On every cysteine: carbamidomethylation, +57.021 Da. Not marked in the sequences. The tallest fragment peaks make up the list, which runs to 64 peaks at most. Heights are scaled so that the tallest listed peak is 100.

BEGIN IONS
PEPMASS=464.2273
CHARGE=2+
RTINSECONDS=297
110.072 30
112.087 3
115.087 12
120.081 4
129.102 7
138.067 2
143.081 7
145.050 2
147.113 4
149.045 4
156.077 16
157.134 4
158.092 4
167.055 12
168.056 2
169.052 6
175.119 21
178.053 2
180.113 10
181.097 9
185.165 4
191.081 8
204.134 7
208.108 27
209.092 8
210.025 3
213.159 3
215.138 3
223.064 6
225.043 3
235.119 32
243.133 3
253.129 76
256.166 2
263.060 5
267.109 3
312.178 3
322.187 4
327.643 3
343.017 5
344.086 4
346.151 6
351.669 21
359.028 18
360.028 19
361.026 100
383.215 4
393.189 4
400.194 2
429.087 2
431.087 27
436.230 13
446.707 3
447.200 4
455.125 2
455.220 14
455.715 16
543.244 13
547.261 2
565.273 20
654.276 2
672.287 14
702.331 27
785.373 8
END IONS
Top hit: AALECAHR
Assignment confidence: confident, 99%
Modifications: only the fixed ones; Elemental formula: C37H62N14O12S; Theoretical neutral mass: 926.4392 Da; Share of listed intensity explained: 22%; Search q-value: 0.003; Stretches of unproven order: none
Peak identities: 175.119 y(1) | 312.178 y(2) | 383.215 y(3) | 543.244 y(4) | 672.287 y(5) | 785.373 y(6) | 393.189 y(6)++ | 143.081 b(2) | 256.166 b(3) | 158.092 y(1)-NH3 | 654.276 y(5)-H2O | 327.643 y(5)-H2O++ | 115.087 a(2) | 455.220 precursor-H2O++ | 455.715 precursor-NH3++ | 110.072 Imm-H | 112.087 Imm-R-NH3

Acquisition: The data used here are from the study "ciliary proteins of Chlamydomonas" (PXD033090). The sample under study is from Chlamydomonas reinhardtii. The sample: strain: 21gr (CC-1690, mt+); genotype: wild type; material: cilia. The proteins were cleaved with trypsin. Peptides were fragmented with HCD and the spectra were recorded on Q Exactive HF.